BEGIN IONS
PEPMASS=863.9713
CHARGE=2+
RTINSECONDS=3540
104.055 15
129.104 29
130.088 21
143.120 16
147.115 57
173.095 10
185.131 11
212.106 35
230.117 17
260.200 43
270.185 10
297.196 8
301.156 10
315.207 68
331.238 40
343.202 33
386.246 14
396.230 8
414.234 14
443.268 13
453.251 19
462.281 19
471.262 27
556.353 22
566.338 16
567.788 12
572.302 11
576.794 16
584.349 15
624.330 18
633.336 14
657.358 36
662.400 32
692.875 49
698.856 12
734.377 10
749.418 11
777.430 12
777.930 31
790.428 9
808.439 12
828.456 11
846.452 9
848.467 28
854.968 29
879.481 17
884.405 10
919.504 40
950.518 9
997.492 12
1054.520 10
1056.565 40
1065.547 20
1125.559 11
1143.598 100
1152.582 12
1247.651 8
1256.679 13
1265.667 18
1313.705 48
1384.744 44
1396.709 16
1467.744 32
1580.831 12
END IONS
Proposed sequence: ATGIAGISHAADSLMAIK 0.99
Molecular formula: C74H127N21O24S | Calculated monoisotopic mass: 1725.9084 Da | Intensity explained: 91% | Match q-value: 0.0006 | Cleavage: one end was not made by the enzyme
Marked peaks: 1143.598 y11, 315.207 a4, 147.115 y1, 692.875 y14^2, 1313.705 y13, 1384.744 y14, 260.200 y2, 919.504 y9, 331.238 y3, 1056.565 y10, 657.358 y13^2, 212.106 b3-H2O, 343.202 b4, 1467.744 b16, 662.400 y6, 777.930 y16^2, 854.968 prec-H2O^2, 129.104 y1-H2O, 848.467 y8, 471.262 b6, 556.353 a7, 130.088 y1-NH3, 1065.547 b12, 462.281 y4, 453.251 b6-H2O, 624.330 b14-H2O^2, 1265.667 b14, 879.481 b10, 230.117 b3, 566.338 b7-H2O, 576.794 b13^2, 1396.709 b15, 104.055 Imm-M, 584.349 b7, 633.336 b14^2, 1256.679 y12, 443.268 a6, 1152.582 b13, 698.856 b15^2, 777.430 y7, 1580.831 b17, 808.439 b9, 567.788 b13-H2O^2, 572.302 y11^2, 749.418 y15^2, 828.456 y17^2, 185.131 IA internal, 734.377 b16^2, 173.095 b2, 790.428 b9-H2O, 950.518 b11, 1247.651 b14-H2O, 396.230 b5-H2O

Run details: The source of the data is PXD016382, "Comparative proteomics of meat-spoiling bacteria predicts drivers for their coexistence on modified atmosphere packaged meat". The sample: material: bacterial cells; medium: meat simulation medium; time: exponential growth phase. Enzymatic digestion was performed using trypsin. Acquired on Q Exactive HF-X with HCD.